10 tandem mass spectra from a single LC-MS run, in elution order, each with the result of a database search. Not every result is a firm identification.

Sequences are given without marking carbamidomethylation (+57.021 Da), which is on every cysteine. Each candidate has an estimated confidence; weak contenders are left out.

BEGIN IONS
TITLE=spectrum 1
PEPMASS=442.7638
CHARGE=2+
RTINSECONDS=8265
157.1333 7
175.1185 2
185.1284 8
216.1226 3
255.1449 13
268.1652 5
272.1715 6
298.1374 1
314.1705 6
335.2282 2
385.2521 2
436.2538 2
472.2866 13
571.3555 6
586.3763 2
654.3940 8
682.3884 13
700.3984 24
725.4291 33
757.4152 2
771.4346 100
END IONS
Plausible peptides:
1) LADILSPR | 0.98
Molecular formula: C39H69N11O12
Share of listed intensity explained: 72%
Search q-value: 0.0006
From protein: Rho guanine nucleotide exchange factor 17 (ARHGEF17, Q96PE2)
Marked peaks:
175.1185 y1
272.1715 y2
472.2866 y4
700.3984 y6
771.4346 y7
185.1284 b2
255.1449 y2-NH3
682.3884 y6-H2O
157.1333 a2

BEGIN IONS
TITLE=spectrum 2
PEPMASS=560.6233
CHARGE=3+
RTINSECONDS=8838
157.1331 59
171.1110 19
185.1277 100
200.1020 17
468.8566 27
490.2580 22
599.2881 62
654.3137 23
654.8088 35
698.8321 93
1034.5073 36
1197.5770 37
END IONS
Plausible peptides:
1) IAVAQYSDDVKVESR | 0.90
Molecular formula: C72H118N20O26
Share of listed intensity explained: 95%
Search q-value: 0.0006
From protein: Collagen alpha-3(VI) chain (COL6A3, P12111)
Marked peaks:
490.2580 y4
1034.5073 y9
1197.5770 y10
599.2881 y10^2+
698.8321 y12^2+
185.1277 b2
654.3137 y11-H2O^2+
654.8088 y11-NH3^2+
157.1331 a2
171.1110 internal-AV
200.1020 internal-AQ

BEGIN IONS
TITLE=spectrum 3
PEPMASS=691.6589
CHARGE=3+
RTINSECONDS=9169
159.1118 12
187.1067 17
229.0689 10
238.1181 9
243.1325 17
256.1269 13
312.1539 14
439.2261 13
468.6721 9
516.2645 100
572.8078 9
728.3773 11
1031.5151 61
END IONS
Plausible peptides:
1) NAMAKTFYDSSFPTEHVK | 0.60
Marked peaks:
1031.5151 y9
516.2645 b5

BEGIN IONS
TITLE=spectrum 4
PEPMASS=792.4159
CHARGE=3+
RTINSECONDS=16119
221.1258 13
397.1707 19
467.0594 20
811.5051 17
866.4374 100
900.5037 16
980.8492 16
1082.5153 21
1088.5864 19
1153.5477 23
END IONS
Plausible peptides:
1) KVNIKEVYTFASEPNDVFFK | 0.90
Molecular formula: C112H167N25O32
Share of listed intensity explained: 66%
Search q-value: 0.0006
From protein: Collagen alpha-3(VI) chain (COL6A3, P12111)
Marked peaks:
221.1258 y3^2+
866.4374 y7
1082.5153 y9
1153.5477 y10
811.5051 b7

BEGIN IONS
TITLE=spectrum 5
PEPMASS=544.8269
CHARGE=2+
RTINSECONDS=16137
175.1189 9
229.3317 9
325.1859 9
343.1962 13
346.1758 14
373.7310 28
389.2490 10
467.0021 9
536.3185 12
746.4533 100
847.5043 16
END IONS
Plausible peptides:
1) GALTKVKESR | 0.90
Molecular formula: C46H85N15O15
Share of listed intensity explained: 82%
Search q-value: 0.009
From protein: Isoform 2 of Sorting nexin-18 (SNX18, Q96RF0-2)
Marked peaks:
175.1189 y1
746.4533 y6
373.7310 y6^2+
847.5043 y7
343.1962 b4
325.1859 b4-H2O
536.3185 precursor-NH3^2+

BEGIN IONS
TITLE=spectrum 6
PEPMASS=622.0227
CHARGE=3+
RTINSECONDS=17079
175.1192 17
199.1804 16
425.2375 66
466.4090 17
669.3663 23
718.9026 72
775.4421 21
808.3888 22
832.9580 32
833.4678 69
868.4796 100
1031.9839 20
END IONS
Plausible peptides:
1) KADIVFLLDGSINFRR | 0.90
Molecular formula: C85H138N24O23
Share of listed intensity explained: 70%
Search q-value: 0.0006
From protein: Collagen alpha-3(VI) chain (COL6A3, P12111)
Marked peaks:
175.1192 y1
425.2375 y7^2+
669.3663 y11^2+
718.9026 y12^2+
775.4421 y13^2+
832.9580 y14^2+
868.4796 y15^2+

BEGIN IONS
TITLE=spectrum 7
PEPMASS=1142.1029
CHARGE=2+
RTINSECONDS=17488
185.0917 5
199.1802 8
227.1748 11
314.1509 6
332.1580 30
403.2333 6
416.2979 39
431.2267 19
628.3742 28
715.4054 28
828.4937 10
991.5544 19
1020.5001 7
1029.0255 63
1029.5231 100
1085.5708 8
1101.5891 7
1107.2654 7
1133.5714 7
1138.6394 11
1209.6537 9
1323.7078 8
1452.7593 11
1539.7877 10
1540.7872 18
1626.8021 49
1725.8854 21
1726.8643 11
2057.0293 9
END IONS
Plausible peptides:
1) LLPSFVSSENAFYLSPDIRK | 0.99
Molecular formula: C106H163N25O31
Share of listed intensity explained: 94%
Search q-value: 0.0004
From protein: Collagen alpha-3(VI) chain (COL6A3, P12111)
Marked peaks:
416.2979 y3
628.3742 y5
715.4054 y6
828.4937 y7
991.5544 y8
1138.6394 y9
1209.6537 y10
1323.7078 y11
1452.7593 y12
1539.7877 y13
1626.8021 y14
1725.8854 y15
2057.0293 y18
1029.0255 y18^2+
1085.5708 y19^2+
227.1748 b2
1020.5001 y18-NH3^2+
199.1802 a2
1133.5714 precursor-NH3^2+
185.0917 internal-PS
314.1509 internal-PSF-H2O
332.1580 internal-PSF
431.2267 internal-PSFV
1029.5231 y18^2+ 13C
1540.7872 y13 13C

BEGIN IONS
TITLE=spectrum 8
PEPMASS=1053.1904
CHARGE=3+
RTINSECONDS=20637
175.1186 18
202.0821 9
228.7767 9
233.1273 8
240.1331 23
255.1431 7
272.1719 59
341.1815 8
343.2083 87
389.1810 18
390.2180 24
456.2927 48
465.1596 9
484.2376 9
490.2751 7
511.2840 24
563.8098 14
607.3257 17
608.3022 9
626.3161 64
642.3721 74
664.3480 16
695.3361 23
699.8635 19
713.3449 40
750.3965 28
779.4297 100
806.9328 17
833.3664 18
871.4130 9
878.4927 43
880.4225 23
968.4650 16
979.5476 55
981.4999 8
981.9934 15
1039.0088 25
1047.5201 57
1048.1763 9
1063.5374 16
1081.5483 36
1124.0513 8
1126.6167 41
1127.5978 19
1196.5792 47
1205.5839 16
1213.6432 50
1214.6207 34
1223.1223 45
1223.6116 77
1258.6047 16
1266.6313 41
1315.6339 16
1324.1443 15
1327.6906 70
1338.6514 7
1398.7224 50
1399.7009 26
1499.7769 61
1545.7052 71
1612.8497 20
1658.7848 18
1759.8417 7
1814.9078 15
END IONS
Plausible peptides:
1) [-17.0265]-QKTGLDSPTGIDFSDITANSFTVHWIAPR | 0.99
Molecular formula: C142H213N37O45
Share of listed intensity explained: 87%
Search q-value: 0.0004
From protein: Fibronectin (FN1, P02751)
Marked peaks:
175.1186 y1
272.1719 y2
343.2083 y3
456.2927 y4
642.3721 y5
779.4297 y6
390.2180 y6^2+
878.4927 y7
979.5476 y8
490.2751 y8^2+
1126.6167 y9
563.8098 y9^2+
1213.6432 y10
607.3257 y10^2+
1327.6906 y11
664.3480 y11^2+
1398.7224 y12
699.8635 y12^2+
1499.7769 y13
750.3965 y13^2+
1612.8497 y14
806.9328 y14^2+
1814.9078 y16
981.4999 y17^2+
1039.0088 y18^2+
1124.0513 y20^2+
1223.1223 y22^2+
1266.6313 y23^2+
1324.1443 y24^2+
240.1331 b2
341.1815 b3
511.2840 b5
626.3161 b6
713.3449 b7
968.4650 b10
1081.5483 b11
1196.5792 b12
1545.7052 b15
1658.7848 b16
1759.8417 b17
880.4225 b17^2+
1258.6047 b24^2+
255.1431 y2-NH3
1315.6339 y24-NH3^2+
608.3022 b6-H2O
695.3361 b7-H2O
1063.5374 b11-H2O
871.4130 b17-H2O^2+
1047.5201 precursor-NH3^3+
202.0821 internal-NS
465.1596 internal-DFSD
484.2376 internal-PTGID
981.9934 y17^2+ 13C

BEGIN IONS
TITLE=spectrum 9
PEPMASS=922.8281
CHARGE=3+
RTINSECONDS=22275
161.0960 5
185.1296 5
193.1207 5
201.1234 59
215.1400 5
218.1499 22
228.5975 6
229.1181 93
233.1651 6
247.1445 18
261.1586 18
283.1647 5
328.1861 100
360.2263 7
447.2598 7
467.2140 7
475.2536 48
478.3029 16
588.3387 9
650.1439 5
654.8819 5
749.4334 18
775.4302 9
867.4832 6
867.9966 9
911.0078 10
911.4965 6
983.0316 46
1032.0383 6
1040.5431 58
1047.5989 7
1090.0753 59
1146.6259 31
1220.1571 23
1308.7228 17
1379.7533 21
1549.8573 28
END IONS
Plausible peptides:
1) DIVFLVDGSSALGLANFNAIRDFIAK | 0.90
Molecular formula: C127H200N32O37
Share of listed intensity explained: 93%
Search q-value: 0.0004
From protein: Collagen alpha-3(VI) chain (COL6A3, P12111)
Marked peaks:
218.1499 y2
478.3029 y4
749.4334 y6
1047.5989 y9
1308.7228 y11
1379.7533 y12
1549.8573 y14
775.4302 y14^2+
867.4832 y16^2+
911.0078 y17^2+
983.0316 y19^2+
1040.5431 y20^2+
1090.0753 y21^2+
1146.6259 y22^2+
1220.1571 y23^2+
229.1181 b2
328.1861 b3
475.2536 b4
588.3387 b5
1032.0383 y20-NH3^2+
201.1234 a2
447.2598 a4
185.1296 internal-AL
233.1651 internal-FL-CO
247.1445 internal-VF
261.1586 internal-FL
360.2263 internal-IVF

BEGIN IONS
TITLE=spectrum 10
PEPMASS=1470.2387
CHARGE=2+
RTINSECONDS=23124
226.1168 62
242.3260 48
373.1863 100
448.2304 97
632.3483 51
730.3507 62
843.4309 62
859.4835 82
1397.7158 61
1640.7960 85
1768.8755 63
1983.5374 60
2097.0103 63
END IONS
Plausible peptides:
1) [-17.0265]-QFVPQFISQLQNEFYLDQVALSWR | 0.90
Molecular formula: C139H199N33O38
Share of listed intensity explained: 88%
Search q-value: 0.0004
From protein: Collagen alpha-2(VI) chain (COL6A2, P12110)
Marked peaks:
448.2304 y3
632.3483 y5
859.4835 y7
1397.7158 y11
1640.7960 y13
1768.8755 y14
2097.0103 y17
730.3507 b6
843.4309 b7
226.1168 internal-PQ
373.1863 internal-PQF

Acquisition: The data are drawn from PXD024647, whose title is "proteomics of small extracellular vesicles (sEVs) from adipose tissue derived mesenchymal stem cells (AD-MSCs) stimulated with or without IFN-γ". In terms of species, the sample is from Homo sapiens. Experimental condition: strain: adipose tissue-derived mesenchymal stem cells (passage 4); material: small extracellular vesicles from culture supernatant; treatment: none (control); medium: serum-free advanced DMEM with GlutaMAX; time: 48 h conditioning; extract: ultracentrifugation-enriched small extracellular vesicles, tryptic digest. Enzymatic digestion was performed using trypsin. The experiment used Q Exactive HF as its mass spectrometer.